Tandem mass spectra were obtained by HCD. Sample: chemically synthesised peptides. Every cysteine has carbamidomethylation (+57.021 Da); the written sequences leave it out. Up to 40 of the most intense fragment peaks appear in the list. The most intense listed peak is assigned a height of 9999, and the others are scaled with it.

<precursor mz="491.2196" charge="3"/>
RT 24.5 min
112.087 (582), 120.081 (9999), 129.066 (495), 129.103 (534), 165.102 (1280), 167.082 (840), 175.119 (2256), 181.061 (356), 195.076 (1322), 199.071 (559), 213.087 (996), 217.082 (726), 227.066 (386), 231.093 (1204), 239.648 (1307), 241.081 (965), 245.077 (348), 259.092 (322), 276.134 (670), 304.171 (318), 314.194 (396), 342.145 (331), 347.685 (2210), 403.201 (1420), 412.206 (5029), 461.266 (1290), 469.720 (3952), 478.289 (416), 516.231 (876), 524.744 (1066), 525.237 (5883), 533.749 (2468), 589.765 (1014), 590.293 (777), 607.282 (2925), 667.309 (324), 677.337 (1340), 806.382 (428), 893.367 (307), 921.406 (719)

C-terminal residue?
Arginine, written R.

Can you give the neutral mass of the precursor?
Result 1470.637 Da; calc: (m/z − 1.00728) × 3.

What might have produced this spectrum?
EEFQDESEFRR [confident, 99%]

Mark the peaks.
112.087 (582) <imm(R-NH3)>, 120.081 (9999) <imm(F)>, 129.066 (495) <?>, 129.103 (534) <?>, 165.102 (1280) <?>, 167.082 (840) <?>, 175.119 (2256) <y1>, 181.061 (356) <?>, 195.076 (1322) <?>, 199.071 (559) <ES-H2O internal>, 213.087 (996) <?>, 217.082 (726) <ES internal>, 227.066 (386) <DE-H2O internal>, 231.093 (1204) <?>, 239.648 (1307) <y3²⁺>, 241.081 (965) <b2-H2O>, 245.077 (348) <DE internal>, 259.092 (322) <b2>, 276.134 (670) <FQ internal>, 304.171 (318) <y4²⁺>, 314.194 (396) <y2-NH3>, 342.145 (331) <?>, 347.685 (2210) <y5²⁺>, 403.201 (1420) <y6-H2O²⁺>, 412.206 (5029) <y6²⁺>, 461.266 (1290) <y3-NH3>, 469.720 (3952) <y7²⁺>, 478.289 (416) <y3>, 516.231 (876) <?>, 524.744 (1066) <y8-H2O²⁺>, 525.237 (5883) <y8-NH3²⁺>, 533.749 (2468) <y8²⁺>, 589.765 (1014) <?>, 590.293 (777) <?>, 607.282 (2925) <y9²⁺>, 667.309 (324) <?>, 677.337 (1340) <y5-NH3>, 806.382 (428) <y6-NH3>, 893.367 (307) <?>, 921.406 (719) <y7-NH3>

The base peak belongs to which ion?
The annotation at m/z 120.081 is imm(F), which stands for the immonium ion of phenylalanine.